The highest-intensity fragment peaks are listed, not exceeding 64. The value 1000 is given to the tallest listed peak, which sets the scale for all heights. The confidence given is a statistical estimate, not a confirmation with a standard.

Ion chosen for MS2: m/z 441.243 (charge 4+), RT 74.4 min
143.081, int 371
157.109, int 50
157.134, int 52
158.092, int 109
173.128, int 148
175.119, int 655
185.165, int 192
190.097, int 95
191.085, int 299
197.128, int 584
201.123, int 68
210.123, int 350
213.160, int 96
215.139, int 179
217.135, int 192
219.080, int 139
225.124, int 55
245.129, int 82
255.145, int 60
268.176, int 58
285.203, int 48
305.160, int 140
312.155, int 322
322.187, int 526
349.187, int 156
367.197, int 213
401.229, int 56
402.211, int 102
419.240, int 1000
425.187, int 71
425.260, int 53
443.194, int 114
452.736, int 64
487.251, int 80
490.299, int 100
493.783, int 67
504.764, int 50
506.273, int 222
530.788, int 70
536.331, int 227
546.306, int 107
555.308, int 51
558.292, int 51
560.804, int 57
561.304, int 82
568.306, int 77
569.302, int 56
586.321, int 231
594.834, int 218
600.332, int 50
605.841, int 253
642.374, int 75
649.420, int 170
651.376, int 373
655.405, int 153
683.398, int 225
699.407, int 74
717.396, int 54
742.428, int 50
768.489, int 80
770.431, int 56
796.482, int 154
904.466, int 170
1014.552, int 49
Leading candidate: EISMLKRPPGFSPFR
Match probability: 99%
Next best: -
Chemical formula: C81H128N22O20S | Bond coverage: 9 of 14 | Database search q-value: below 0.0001 | Protein match: Thiol proteinase inhibitor (KNG1, A0A5F5PUE2) | Organism: Equus caballus | Observed mass: 1760.943 Da | Order not shown by the fragments: E1-M4, P8-G10
Annotated peaks:
157.109 → y1-H2O
158.092 → y1-NH3
173.128 → int(IS-CO)
175.119 → y1
191.085 → int(SM-CO)
201.123 → int(IS)
210.123 → y3^2
215.139 → a2
219.080 → int(SM)
225.124 → b2-H2O
245.129 → y4-NH3^2
285.203 → int(KR)
305.160 → y2-NH3
312.155 → b3-H2O
322.187 → y2
401.229 → y3-H2O
402.211 → y3-NH3
419.240 → y3
443.194 → b4-H2O
452.736 → y8^2
506.273 → y4
530.788 → y9^2
546.306 → b10-H2O^2
555.308 → b10^2
586.321 → y10-NH3^2
594.834 → y10^2
642.374 → y11-H2O^2
651.376 → y11^2
904.466 → y8

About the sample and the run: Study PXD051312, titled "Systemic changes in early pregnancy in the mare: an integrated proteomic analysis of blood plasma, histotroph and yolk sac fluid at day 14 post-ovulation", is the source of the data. This one is from Equus caballus. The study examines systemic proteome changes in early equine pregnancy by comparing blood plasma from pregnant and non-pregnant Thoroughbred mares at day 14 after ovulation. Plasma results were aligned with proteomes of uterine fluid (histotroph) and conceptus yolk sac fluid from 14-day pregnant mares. enzyme=trypsin. Fragmentation | HCD.